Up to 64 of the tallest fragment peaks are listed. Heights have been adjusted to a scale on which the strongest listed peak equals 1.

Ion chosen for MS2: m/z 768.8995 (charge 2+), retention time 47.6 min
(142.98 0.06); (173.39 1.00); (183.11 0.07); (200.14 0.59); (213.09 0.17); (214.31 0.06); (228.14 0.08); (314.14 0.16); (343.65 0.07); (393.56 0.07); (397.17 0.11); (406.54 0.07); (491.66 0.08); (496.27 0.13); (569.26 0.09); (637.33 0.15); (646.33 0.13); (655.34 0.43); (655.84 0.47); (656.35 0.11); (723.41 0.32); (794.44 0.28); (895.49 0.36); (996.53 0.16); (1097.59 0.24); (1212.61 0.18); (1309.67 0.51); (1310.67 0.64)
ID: no reliable match

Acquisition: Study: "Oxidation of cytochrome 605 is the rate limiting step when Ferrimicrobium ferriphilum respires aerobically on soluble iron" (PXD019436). The material is from Ferrimicrobium acidiphilum DSM 19497. The sample: run type: fraction series; strain: DSM 19497; material: cells; fraction: basic reverse phase fraction 07. Cleavage enzyme: trypsin. The instrument was Orbitrap Fusion, and the fragmentation method was HCD.